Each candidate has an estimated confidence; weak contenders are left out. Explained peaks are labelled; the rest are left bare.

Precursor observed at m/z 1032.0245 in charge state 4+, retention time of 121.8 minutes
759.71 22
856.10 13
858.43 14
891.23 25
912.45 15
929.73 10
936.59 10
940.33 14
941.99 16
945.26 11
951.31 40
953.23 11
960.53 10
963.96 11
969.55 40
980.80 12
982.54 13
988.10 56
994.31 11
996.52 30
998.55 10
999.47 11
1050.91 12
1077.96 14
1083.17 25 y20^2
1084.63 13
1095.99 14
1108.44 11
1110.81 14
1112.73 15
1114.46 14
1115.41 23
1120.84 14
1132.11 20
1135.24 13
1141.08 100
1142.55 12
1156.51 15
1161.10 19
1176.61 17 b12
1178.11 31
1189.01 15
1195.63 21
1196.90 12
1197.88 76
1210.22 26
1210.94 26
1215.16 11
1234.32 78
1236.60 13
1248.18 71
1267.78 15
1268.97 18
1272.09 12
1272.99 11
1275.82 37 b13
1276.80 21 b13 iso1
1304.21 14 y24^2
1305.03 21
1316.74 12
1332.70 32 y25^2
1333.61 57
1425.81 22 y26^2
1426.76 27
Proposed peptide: DPTIAPIRGALAVWGLTIDDLGVASFHGTSTKANEKNEC(+57.02)
P(correct): 0.90
Calculated mass: 4124.0637 Da
Error: +1.3 ppm
Intensity explained: 12%
Cleavages seen: 5 of 38
Protein: Fatty acid synthase subunit alpha (fas2, Q10289)
Residues: 1475-1513
Stretches of unproven order: D1-A12, L16-D19, D20-C39

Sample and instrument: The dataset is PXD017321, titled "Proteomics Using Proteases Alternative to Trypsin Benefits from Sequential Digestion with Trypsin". Biological source: Schizosaccharomyces pombe OY26. Cells lysed in RIPA with protease inhibitors, short in-gel run on 4-12% Bis-Tris gel, reduction/alkylation, in-gel digestion (AspN or GluC, 16 h), C18 StageTip desalting; nanoLC C18 110 min gradient, Orbitrap Elite, top-20 CID in ion trap. Recorded for this sample: strain: oy26; material: whole cell lysate; extract: in-gel digest with AspN. Protein digestion was performed with Asp-N. MS instrument: LTQ Orbitrap Elite | fragmentation: CID. Fragment m/z values are accurate only to about 0.5.